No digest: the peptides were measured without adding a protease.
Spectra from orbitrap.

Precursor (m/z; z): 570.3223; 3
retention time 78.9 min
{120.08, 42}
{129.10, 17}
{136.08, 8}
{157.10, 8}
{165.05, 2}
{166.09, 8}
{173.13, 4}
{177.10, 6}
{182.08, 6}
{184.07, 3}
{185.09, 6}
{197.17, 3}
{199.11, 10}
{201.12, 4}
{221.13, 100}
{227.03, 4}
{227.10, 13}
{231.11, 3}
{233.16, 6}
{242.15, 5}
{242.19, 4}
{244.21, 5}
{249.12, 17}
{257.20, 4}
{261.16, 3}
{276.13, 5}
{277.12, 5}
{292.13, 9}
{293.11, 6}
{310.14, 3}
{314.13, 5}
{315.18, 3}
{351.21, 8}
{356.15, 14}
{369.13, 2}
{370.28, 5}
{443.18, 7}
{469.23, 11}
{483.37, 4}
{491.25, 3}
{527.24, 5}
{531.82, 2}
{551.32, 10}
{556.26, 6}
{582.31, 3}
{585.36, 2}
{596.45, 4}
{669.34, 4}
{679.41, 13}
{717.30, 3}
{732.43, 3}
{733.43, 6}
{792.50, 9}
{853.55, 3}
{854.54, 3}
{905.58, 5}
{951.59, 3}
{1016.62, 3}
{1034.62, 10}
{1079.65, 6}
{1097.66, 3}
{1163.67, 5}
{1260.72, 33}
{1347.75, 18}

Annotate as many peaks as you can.
120.08: imm F, 136.08: imm Y, 157.10: internal SP-CO, 173.13: internal IS-CO, 182.08: y1, 185.09: internal SP, 199.11: internal PE-CO, 201.12: internal IS, 221.13: a2, 227.10: internal PE, 231.11: b2-H2O, 233.16: internal FI-CO, 242.15: internal LQ, 242.19: internal IK, 249.12: b2, 257.20: internal KK, 261.16: internal FI, 292.13: y2-H2O, 293.11: y2-NH3, 310.14: y2, 314.13: internal SPE, 356.15: internal PEE, 370.28: internal IKK, 443.18: internal SPEE, 469.23: internal PEEL, 483.37: internal LIKK, 551.32: y4, 582.31: internal PEELI, 679.41: y5, 792.50: y6, 905.58: y7, 1016.62: y8-H2O, 1034.62: y8, 1163.67: y9, 1260.72: y10, 1347.75: y11

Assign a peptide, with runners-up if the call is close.
TFISPEELIKKLQY
ID confidence: high, 99%

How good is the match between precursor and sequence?
theoretical_mz=570.3222; error=+0.2 ppm.

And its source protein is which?
Rap guanine nucleotide exchange factor 1 (RAPGEF1, Q13905), residues 725 to 738.

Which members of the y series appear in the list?
y1, y2, y4, y5, y6, y7, y8, y9, y10 and y11.